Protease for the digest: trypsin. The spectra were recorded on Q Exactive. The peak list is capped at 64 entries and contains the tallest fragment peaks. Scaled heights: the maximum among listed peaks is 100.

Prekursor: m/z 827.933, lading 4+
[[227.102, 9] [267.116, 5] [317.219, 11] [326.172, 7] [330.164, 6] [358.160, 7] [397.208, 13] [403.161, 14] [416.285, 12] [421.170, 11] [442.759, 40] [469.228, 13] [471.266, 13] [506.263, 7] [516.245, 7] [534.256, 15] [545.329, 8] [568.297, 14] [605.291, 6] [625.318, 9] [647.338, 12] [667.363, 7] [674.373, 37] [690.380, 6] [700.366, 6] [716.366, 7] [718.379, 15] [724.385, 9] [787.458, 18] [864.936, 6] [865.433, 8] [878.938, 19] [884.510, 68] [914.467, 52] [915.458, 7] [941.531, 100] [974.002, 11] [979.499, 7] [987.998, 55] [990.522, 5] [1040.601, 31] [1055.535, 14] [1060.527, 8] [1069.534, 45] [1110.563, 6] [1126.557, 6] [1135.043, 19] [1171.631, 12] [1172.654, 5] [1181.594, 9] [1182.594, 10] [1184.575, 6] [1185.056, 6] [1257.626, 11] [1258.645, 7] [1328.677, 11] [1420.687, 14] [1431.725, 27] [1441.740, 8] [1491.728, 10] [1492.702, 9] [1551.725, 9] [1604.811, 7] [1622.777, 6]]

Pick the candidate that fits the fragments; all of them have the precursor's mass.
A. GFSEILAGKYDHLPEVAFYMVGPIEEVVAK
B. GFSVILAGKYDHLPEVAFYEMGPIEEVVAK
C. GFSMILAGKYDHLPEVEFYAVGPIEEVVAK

Best fit: A
b and y ions matched in the spectrum: 24 for A, 10 for B and 12 for C.

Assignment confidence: 99%
Peak assignments: y3 (317.219), y4 (416.285), y5 (545.329), y6 (674.373), y7 (787.458), y8 (884.510), y8 2+ (442.759), y9 (941.531), y9 2+ (471.266), y10 (1040.601), y11 (1171.631), b4 (421.170), b5 (534.256), b6 (647.338), b7 (718.379), b11 (1181.594), b13 (1431.725), b13 2+ (716.366), b16 2+ (878.938), b17 2+ (914.467), b18 2+ (987.998), b19 2+ (1069.534), b20 2+ (1135.043), b21 2+ (1184.575), y22-H2O 2+ (1258.645), b4-H2O (403.161), b5-H2O (516.245), b7-H2O (700.366), b18-NH3 2+ (979.499), b19-H2O 2+ (1060.527), b20-NH3 2+ (1126.557), a5 (506.263), a7 (690.380), PE internal (227.102), PEV internal (326.172), SEI internal (330.164), EEV internal (358.160), PEVA internal (397.208), PIEE internal (469.228), PIEEV internal (568.297), PIEEVV internal (667.363), b11 isotope (1182.594)